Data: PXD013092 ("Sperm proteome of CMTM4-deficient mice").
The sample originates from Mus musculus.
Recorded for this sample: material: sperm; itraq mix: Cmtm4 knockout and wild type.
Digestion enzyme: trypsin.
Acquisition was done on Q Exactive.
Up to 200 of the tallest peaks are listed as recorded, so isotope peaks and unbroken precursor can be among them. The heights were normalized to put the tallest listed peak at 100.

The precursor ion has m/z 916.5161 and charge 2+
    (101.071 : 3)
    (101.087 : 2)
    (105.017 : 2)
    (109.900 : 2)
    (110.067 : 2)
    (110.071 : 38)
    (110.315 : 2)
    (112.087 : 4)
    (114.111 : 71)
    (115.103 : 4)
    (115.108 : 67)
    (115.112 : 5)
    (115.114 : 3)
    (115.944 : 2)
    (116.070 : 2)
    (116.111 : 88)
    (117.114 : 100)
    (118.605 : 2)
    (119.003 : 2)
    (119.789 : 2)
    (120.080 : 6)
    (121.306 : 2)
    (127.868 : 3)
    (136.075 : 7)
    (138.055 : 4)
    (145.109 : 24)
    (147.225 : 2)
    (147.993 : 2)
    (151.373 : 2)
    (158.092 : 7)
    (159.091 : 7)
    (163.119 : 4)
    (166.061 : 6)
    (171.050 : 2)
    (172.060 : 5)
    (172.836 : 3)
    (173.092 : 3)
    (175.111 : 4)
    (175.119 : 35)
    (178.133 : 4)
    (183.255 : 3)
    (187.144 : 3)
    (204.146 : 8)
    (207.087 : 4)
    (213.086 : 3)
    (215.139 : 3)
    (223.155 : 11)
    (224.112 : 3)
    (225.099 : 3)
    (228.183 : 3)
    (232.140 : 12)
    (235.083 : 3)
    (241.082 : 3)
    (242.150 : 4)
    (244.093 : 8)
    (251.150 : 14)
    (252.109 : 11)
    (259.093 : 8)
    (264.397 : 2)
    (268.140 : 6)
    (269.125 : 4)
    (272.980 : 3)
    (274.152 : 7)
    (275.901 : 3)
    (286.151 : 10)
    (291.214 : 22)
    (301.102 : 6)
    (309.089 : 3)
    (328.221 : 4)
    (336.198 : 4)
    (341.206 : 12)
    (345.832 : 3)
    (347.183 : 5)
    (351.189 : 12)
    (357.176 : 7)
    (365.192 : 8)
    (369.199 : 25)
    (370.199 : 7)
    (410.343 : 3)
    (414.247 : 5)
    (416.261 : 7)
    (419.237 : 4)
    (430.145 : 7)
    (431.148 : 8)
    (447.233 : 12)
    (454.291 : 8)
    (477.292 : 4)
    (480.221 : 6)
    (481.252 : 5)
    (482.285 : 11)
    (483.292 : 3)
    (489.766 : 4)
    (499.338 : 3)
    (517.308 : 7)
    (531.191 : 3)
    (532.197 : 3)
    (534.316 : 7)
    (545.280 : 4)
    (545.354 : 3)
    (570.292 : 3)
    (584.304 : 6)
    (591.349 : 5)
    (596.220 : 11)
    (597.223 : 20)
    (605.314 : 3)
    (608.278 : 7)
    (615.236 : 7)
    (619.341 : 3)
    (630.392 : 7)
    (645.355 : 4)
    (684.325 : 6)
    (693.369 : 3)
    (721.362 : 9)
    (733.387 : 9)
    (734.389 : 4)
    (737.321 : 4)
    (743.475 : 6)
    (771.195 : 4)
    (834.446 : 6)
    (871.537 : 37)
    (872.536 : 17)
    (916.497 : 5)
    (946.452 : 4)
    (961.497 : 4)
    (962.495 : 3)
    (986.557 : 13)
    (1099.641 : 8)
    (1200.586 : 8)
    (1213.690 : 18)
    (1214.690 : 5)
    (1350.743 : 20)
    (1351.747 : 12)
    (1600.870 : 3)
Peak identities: 101.071 = Imm-Q, 110.071 = Imm-H, 112.087 = Imm-R-NH3, 114.111 = tag reporter, 115.103 = tag reporter, 115.108 = tag reporter, 115.112 = tag reporter, 115.114 = tag reporter, 116.111 = tag reporter, 117.114 = tag reporter, 145.109 = tag ion, 158.092 = y1-NH3, 175.119 = y1, 187.144 = internal LT-CO, 204.146 = a1, 215.139 = internal LT, 223.155 = internal HL-CO, 224.112 = internal HN-CO, 232.140 = b1, 242.150 = internal QL, 244.093 = internal DQ, 251.150 = internal HL, 252.109 = internal HN, 286.151 = y2-NH3, 328.221 = internal LLT, 341.206 = a2, 351.189 = b2-H2O, 357.176 = internal IDQ, 365.192 = internal LHN, 369.199 = b2, 370.199 = b2 M+1, 416.261 = y3, 454.291 = a3, 480.221 = internal HNID, 481.252 = b7++, 482.285 = b3, 483.292 = b3 M+1, 517.308 = y4, 545.280 = b8++, 591.349 = a4, 619.341 = b4, 630.392 = y5, 733.387 = b5, 734.389 = b5 M+1, 743.475 = y6, 871.537 = y7, 872.536 = y7 M+1, 961.497 = b7, 962.495 = b7 M+1, 986.557 = y8, 1099.641 = y9, 1213.690 = y10, 1214.690 = y10 M+1, 1350.743 = y11, 1351.747 = y11 M+1, 1600.870 = y13
Proposed sequence: [iTRAQ4plex]-SHLHNIDQLLTLQR (firm, 99%)
Modifications: an iTRAQ 4-plex tag on the N-terminus
Calculated mass: 1831.0186 Da
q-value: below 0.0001
Protein match: Dynein regulatory complex subunit 2 (Ccdc65, Q8VHI7)
Position in protein: 122-135
Protein's organism: Mus musculus
Observed mass: 1831.018 Da